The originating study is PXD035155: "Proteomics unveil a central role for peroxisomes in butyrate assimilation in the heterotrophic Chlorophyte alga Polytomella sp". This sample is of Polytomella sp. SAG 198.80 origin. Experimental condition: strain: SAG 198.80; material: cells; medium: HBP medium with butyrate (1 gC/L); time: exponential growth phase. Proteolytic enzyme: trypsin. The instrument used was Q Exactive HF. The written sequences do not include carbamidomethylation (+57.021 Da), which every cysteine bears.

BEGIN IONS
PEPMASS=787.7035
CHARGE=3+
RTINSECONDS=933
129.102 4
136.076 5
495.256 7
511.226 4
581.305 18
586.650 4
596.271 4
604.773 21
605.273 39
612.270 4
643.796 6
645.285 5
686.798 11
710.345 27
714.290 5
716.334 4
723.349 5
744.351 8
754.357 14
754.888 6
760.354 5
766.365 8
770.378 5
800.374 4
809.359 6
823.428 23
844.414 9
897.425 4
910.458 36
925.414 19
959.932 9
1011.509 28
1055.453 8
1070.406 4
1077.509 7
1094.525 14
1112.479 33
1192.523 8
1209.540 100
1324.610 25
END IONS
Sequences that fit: {"AGGEKDSVTKDDM(+15.99)TSLEGYVSR": "90%"}
Modifications: oxidation on M13 | Molecular formula: C96H157N27O40S | Theoretical neutral mass: 2360.0802 Da | Precursor mass error: +3.6 ppm | Backbone bonds with an ion: 8 of 21 | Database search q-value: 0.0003 | Protein: Heat shock protein 90 (PPAR00522_LOCUS21961, A0A7S0YTP6) | Residues: 371-392 | Precursor neutral mass: 2360.089 Da | Order not fixed by the main ion series: A1-K5, D6-S7, T9-M13, G18-R22
Peak labels: 136.076 -> imm Y, 581.305 -> y5, 645.285 -> b7, 710.345 -> y6, 744.351 -> b8, 766.365 -> precursor-CH4SO+++, 800.374 -> y14-H2O++, 809.359 -> y14++, 823.428 -> y7, 910.458 -> y8, 959.932 -> y17++, 1011.509 -> y9